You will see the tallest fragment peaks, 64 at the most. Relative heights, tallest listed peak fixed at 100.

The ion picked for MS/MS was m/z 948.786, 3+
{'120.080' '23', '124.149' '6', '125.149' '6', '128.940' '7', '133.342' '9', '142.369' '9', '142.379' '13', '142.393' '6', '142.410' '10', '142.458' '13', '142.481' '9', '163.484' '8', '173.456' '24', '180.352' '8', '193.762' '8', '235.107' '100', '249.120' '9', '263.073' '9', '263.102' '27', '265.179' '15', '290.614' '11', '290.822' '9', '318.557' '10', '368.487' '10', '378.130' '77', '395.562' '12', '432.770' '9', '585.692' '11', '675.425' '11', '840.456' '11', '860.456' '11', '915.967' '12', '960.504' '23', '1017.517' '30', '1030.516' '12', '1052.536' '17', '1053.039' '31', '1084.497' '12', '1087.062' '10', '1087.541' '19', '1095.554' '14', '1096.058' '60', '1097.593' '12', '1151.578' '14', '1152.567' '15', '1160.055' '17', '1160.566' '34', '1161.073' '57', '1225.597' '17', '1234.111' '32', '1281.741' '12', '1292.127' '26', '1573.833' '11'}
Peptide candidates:
#1 DFDFESANAQFNK[Label:2H(4)]EEIDR[Label:13C(6)]EFHNK[Label:2H(4)]	probable, 90%
PTMs: a SILAC label on K13, a heavy SILAC label on R18 and a SILAC label on K23 | Theoretical neutral mass: 2843.3334 Da | Matched intensity: 57% | Backbone bonds with an ion: 8 of 22 | Source protein: Protein LSM14 homolog A (LSM14A, Q8ND56) | Residues: 295-317 | Neutral mass: 2843.336 Da | Residues the ladder does not order: D1-F2, A7-Q10, F11-D17, R18-H21, N22-K23
Peak assignments: 235.11 = a(2), 378.13 = b(3), 1096.06 = y(18)++, 1161.07 = y(19)++ M+1, 1160.57 = y(19)++, 1234.11 = y(20)++, 1053.04 = y(17)++ M+1, 263.10 = b(2), 120.08 = Imm-F, 1087.54 = y(18)-NH3++, 1225.60 = y(20)-NH3++, 1052.54 = y(17)++, 265.18 = y(2), 1151.58 = y(19)-H2O++, 915.97 = y(14)-NH3++, 840.46 = y(6), 860.46 = y(13)++, 1087.06 = y(18)-H2O++

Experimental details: Species of origin: Homo sapiens. Proteins were digested with trypsin. The instrument was Orbitrap Fusion, and the fragmentation method was HCD.